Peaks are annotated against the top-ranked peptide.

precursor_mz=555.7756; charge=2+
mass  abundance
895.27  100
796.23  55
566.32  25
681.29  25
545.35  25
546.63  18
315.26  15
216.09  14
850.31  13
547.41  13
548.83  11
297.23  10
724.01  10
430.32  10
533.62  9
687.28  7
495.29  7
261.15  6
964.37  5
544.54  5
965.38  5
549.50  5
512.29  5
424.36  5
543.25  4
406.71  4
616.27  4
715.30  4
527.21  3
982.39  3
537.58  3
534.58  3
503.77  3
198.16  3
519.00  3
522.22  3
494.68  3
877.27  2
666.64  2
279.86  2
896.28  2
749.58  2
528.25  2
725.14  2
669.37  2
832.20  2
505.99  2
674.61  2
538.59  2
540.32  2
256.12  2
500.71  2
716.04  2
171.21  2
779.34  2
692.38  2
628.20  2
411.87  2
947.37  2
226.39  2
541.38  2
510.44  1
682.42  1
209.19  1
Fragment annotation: y8 895.27 | y7 796.23 | y5 566.32 | y6 681.29 | b5 545.35 | p-H2O++ 546.63 | b3 315.26 | b2 216.09 | b8 850.31 | b3-H2O 297.23 | b4 430.32 | b7 687.28 | y4 495.29 | y2 261.15 | b9 964.37 | y9++ 512.29 | y3 424.36 | b6 616.27 | b5-H2O 527.21 | b2-H2O 198.16 | y8 iso1 896.28 | b7-H2O 669.37 | y6 iso1 682.42
Top hit: SKVDDAAYNK
Reliability: 99%
Modified residues: none | Error: +1.2 ppm | Backbone bonds with an ion: 9 of 9 | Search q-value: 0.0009 | Precursor neutral mass: 1109.537 Da

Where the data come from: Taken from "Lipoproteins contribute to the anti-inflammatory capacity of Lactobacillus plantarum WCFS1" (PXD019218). Derived from Lactiplantibacillus plantarum WCFS1. Lactobacillus plantarum WCFS1 wild type and its lgt (prolipoprotein diacylglyceryl transferase) deletion mutant were compared by proteomics of culture supernatant proteins. The aim was to see how loss of lipoprotein acylation changes the secreted proteins, including release of lipoproteins. Culture supernatant proteins TCA-precipitated, SDS-PAGE, five gel slices per sample, in-gel trypsin digestion, C18 cleanup, nanoLC (EASY-nLC) on LTQ Orbitrap XL, label-free quantitation. Sample conditions: strain: WCFS1; material: culture supernatant proteins; medium: chemically defined medium; extract: TCA precipitation, SDS-PAGE gel slices; genotype: lgt deletion mutant; fraction: gel slice 5. The enzyme used for digestion was trypsin. Fragmentation technique: CID. Fragment m/z values are accurate only to about 0.5.